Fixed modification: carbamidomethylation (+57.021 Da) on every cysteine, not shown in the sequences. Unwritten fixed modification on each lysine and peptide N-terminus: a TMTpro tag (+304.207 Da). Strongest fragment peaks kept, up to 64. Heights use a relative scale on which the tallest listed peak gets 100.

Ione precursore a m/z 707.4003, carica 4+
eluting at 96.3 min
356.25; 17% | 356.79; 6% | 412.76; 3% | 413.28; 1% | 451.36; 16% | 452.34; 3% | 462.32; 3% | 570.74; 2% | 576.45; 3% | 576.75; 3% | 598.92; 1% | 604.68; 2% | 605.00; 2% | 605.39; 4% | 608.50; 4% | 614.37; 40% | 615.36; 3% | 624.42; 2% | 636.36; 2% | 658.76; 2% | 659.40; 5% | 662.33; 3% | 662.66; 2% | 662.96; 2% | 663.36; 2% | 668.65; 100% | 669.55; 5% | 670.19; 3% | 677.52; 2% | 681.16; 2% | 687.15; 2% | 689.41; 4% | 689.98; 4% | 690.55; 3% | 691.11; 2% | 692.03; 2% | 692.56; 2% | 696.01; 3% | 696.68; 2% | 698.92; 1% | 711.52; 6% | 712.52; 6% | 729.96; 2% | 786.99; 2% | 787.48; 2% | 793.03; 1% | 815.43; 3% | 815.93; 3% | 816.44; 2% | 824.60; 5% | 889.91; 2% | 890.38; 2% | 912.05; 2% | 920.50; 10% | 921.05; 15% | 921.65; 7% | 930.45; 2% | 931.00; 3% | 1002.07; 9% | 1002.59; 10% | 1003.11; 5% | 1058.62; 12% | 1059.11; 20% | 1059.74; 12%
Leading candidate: KGEPGPPDADGPLYLPYK (0.99)
Modifications: only the fixed ones
Chemical formula: C113[13C]21H207N23[15N]6O36
Precursor mass error: -2.3 ppm
Explained intensity: 31%
Cleavages seen: 7 of 17
Source protein: Ribosome-binding protein 1 (RRBP1, Q9P2E9)
Peak assignments: 356.25 -> y3(2+); 451.36 -> y1; 452.34 -> y1 iso1; 614.37 -> y2; 615.36 -> y2 iso1; 711.52 -> y3; 786.99 -> b10(2+); 815.43 -> b11(2+); 824.60 -> y4; 920.50 -> b13(2+); 1002.07 -> b14(2+); 1058.62 -> b15(2+)

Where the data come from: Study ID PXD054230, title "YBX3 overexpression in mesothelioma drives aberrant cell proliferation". organism=Homo sapiens. Conditions of this sample: material: cultured cells; extract: OOPS interface (RNA-bound proteins); mixed conditions: mesothelioma patient-derived cell lines 7T, 8T, 13T and healthy primary control cells. Proteolytic enzyme: trypsin. Fragment spectra were generated by CID and measured on Orbitrap Fusion Lumos. Fragment tolerance: 0.5 m/z.